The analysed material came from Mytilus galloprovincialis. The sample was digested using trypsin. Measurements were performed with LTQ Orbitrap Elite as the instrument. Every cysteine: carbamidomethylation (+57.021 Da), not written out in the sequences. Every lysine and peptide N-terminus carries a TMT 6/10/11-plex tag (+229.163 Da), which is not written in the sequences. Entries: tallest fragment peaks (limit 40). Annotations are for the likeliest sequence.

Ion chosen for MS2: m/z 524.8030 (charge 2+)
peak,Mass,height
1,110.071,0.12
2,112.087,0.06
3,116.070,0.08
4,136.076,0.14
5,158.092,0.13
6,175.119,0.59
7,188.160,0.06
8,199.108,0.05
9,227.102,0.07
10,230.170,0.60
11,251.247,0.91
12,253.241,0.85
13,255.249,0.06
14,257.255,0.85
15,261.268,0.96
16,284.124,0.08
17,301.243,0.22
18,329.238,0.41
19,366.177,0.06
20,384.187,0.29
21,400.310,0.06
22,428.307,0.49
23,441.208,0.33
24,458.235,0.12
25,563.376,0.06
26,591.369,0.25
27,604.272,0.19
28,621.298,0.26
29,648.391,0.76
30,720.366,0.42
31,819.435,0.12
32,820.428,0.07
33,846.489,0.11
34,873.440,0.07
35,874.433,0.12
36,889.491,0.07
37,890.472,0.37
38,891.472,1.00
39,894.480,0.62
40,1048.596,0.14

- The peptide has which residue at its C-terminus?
  That is arginine (R).

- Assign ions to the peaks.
  175.119	y1
458.235	y4
621.298	y5
720.366	y6
329.238	b1
428.307	b2
591.369	b3
648.391	b4
158.092	y1-17
384.187	y3-17
441.208	y4-17
604.272	y5-17
301.243	a1
400.310	a2
563.376	a3
1048.596	precursor
284.124	int GPE
112.087	immonium R-17
136.076	immonium Y
230.170	intact tag

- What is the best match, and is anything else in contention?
  VVYGPER 99%